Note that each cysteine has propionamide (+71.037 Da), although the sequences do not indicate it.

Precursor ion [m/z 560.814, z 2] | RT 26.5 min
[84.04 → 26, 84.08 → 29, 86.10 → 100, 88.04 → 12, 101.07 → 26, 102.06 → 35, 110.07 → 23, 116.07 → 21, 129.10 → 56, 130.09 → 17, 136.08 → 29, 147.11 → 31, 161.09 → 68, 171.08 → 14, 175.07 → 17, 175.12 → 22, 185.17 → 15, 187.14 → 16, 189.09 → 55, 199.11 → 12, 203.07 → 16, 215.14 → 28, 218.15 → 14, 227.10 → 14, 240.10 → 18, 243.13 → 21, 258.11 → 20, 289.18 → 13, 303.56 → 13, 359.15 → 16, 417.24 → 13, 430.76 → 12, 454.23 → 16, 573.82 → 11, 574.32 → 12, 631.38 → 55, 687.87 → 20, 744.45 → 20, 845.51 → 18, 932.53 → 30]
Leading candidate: TSSTITLQAAK - 99%
Modified residues: none | Chemical formula: C47H85N13O18 | Theoretical neutral mass: 1119.6136 Da | Explained intensity: 68% | Bonds covered: 8 of 10 | Observed mass: 1119.613 Da
Interpreted peaks: 84.04 imm. Q-NH3 | 84.08 imm. K-NH3 | 86.10 imm. L/I | 101.07 imm. Q | 129.10 y1-H2O | 130.09 y1-NH3 | 147.11 y1 | 161.09 a2 | 171.08 b2-H2O | 175.07 internal-SS | 187.14 internal-TI-CO | 189.09 b2 | 215.14 internal-TI | 218.15 y2 | 258.11 b3-H2O | 289.18 y3 | 359.15 b4-H2O | 417.24 y4 | 631.38 y6 | 744.45 y7 | 845.51 y8 | 932.53 y9

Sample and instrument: The sample derives from Bos taurus. Experimental condition: strain: German Holstein; material: kidney cortex and medulla; medium: total mixed ration, 15% crude protein. Peptides were produced with trypsin as the protease. Data were collected on Q Exactive HF.